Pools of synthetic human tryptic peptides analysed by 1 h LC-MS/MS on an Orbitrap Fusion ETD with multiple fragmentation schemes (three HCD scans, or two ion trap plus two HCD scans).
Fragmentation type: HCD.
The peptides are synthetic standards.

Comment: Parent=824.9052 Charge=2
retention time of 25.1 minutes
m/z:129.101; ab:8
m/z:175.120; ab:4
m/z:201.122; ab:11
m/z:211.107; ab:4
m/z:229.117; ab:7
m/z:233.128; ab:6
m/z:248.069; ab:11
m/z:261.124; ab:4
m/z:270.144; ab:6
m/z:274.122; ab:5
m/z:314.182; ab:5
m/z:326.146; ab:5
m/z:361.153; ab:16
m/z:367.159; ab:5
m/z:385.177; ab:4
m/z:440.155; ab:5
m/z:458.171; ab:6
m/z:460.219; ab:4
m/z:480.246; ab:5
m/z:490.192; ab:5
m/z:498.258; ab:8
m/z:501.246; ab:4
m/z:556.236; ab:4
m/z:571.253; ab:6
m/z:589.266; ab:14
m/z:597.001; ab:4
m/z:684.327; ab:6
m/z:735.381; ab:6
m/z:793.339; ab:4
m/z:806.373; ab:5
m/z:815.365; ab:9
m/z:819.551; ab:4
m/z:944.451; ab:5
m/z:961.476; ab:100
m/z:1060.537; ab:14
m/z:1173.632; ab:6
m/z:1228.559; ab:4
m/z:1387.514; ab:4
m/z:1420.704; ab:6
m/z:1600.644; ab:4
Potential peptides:
- EVSC(cam)LVPESNQKMK (prob. 0.90)
Formula: C68H117N19O24S2
Error: -0.1 ppm
Measured neutral mass: 1647.796 Da
Stretches of unproven order: E1-V2, S3-C4, P7-E8, S9-K14
Ions assigned: 735.381 -> y6; 961.476 -> y8; 1060.537 -> y9; 1173.632 -> y10; 1420.704 -> y12; 229.117 -> b2; 589.266 -> b5; 129.101 -> y1-H2O; 261.124 -> y2-NH3; 944.451 -> y8-NH3; 211.107 -> b2-H2O; 458.171 -> b4-H2O; 571.253 -> b5-H2O; 201.122 -> a2; 248.069 -> internal SC(cam); 274.122 -> internal C(cam)L; 361.153 -> internal SC(cam)L; 460.219 -> internal VSC(cam)L; 556.236 -> internal PESNQ; 684.327 -> internal PESNQK